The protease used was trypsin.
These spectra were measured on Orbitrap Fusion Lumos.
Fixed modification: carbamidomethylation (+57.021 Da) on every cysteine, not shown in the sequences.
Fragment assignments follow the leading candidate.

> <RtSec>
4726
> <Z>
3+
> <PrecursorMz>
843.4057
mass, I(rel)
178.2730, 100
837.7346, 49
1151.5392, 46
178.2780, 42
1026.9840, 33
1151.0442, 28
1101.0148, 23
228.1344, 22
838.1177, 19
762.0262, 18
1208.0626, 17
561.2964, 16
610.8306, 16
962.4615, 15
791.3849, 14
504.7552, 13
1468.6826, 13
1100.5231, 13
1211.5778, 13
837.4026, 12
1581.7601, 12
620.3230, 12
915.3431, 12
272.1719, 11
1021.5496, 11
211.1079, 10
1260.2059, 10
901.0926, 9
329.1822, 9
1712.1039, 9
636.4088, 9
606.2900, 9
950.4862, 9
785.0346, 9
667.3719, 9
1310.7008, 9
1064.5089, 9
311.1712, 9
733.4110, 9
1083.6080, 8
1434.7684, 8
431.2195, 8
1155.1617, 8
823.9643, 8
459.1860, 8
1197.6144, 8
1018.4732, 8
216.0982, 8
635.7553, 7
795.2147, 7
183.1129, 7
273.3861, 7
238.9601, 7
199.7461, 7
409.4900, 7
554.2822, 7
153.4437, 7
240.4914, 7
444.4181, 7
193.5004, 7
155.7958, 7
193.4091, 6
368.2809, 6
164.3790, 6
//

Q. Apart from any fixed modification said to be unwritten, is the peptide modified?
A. No reportable modification.

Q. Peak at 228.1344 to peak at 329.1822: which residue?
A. The separation is 101.0478, consistent with threonine (T) at residue mass 101.0477.

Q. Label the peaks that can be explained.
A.
y5+	620.3230
y6+ +L	733.4110
y9+ +DSE	1064.5089
y10+ +F	1211.5778
y10++	606.2900
y12+ +QE	1468.6826
y13+ +L	1581.7601
y13++	791.3849
y16++ +NDL	962.4615
y17++ +E	1026.9840
y18++ +F	1100.5231
y19++ +T	1151.0442
y20++ +N	1208.0626
b2+ +LN	228.1344
b3+ +T	329.1822
y17-NH3++	1018.4732
b2-NH3+	211.1079
b3-H2O+	311.1712
precursor-H2O+++	837.4026
precursor-NH3+++	837.7346
y19++ isotope	1151.5392

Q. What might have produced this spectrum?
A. LNTFENDLLQEFDSELSKEEK (confident)